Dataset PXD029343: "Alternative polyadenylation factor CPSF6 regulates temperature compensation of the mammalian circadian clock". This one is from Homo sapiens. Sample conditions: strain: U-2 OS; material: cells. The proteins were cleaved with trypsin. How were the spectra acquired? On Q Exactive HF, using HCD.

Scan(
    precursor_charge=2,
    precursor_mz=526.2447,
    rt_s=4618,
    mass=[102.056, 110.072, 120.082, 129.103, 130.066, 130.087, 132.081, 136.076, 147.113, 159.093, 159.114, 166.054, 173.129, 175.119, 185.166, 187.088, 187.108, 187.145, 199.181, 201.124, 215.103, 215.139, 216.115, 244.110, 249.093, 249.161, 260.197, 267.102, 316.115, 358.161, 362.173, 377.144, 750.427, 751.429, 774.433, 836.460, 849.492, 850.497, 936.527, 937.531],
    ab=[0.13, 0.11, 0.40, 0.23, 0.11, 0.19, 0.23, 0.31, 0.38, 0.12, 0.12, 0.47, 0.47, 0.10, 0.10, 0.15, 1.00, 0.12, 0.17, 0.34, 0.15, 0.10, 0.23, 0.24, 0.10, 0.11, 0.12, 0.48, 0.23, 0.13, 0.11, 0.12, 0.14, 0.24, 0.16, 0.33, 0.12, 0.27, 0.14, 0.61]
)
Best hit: GWDEALLTM(ox), 0.55; else something unlisted, 0.45
Precursor neutral mass: 1050.475 Da
Fragment matches: 102.056 immonium E, 159.093 immonium W, 166.054 y1, 216.115 a2, 244.110 b2, 249.093 y2-H2O, 267.102 y2, 362.173 y3-H2O